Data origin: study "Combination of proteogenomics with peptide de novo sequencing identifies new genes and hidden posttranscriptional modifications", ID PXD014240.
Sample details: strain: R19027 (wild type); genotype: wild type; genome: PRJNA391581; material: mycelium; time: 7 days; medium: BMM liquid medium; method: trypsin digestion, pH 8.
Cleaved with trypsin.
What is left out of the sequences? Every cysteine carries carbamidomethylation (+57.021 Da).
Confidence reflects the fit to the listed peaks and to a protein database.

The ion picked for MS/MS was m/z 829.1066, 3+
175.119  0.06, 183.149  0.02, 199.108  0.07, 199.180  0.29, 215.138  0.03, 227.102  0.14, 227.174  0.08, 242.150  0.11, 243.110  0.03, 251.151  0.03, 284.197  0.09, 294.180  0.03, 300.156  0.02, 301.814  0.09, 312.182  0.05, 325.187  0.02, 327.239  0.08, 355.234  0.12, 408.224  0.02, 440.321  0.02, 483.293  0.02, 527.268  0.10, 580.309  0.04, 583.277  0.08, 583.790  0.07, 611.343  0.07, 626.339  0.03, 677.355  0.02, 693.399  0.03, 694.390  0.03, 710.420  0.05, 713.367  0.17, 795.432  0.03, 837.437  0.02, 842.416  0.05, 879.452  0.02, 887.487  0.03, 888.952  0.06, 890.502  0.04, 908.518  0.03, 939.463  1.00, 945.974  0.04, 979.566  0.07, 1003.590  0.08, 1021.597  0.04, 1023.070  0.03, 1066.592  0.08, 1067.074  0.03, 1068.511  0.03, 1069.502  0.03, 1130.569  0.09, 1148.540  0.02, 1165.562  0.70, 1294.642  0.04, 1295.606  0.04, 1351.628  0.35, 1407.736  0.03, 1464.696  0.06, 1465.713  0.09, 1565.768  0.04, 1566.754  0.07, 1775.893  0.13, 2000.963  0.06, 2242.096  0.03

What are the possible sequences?
LIGAIQNPLTLGEPEPESVSQHR (almost certain, 99%)

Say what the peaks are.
{"175.12": "y1", "199.11": "internal-EP-CO", "199.18": "a2", "215.14": "internal-LT", "227.10": "internal-EP", "227.17": "b2", "242.15": "internal-IQ", "243.11": "internal-QN", "284.20": "b3", "300.16": "internal-LGE", "312.18": "y2", "325.19": "internal-NPL", "327.24": "a4", "355.23": "b4", "527.27": "y4", "583.28": "y10(2+)", "611.34": "internal-PLTLGE", "626.34": "y5", "693.40": "b7-NH3", "710.42": "b7", "713.37": "y6", "842.42": "y7", "879.45": "y16-H2O(2+)", "939.46": "y8", "1003.59": "b10-H2O", "1021.60": "b10", "1068.51": "y9", "1148.54": "y10-NH3", "1165.56": "y10", "1351.63": "y12", "1464.70": "y13", "1565.77": "y14", "1775.89": "y16", "2000.96": "y18-NH3", "2242.10": "y21-NH3"}

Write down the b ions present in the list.
b2, b3, b4, b7 and b10.

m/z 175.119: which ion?
The signal at m/z 175.119 is annotated y1: the last residue (R), charge 1+.